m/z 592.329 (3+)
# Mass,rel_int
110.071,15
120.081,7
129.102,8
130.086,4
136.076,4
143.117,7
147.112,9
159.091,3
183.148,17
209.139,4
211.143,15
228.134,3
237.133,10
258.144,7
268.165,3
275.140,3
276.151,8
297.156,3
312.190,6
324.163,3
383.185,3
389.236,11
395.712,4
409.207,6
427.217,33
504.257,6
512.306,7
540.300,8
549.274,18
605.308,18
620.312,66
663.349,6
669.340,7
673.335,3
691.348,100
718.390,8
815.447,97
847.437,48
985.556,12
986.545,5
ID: not identified

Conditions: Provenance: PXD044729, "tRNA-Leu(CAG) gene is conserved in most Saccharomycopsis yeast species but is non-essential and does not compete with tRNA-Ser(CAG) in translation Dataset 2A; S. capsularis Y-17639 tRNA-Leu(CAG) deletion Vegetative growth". Sample origin: Saccharomycopsis capsularis. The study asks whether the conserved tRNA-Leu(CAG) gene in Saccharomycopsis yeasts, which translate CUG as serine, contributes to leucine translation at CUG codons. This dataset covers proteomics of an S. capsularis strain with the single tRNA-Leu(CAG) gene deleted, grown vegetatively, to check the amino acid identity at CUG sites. The digestion used trypsin. The measurements were made on Q Exactive. Fragments with a clear isotope pattern were recalculated as singly charged ions.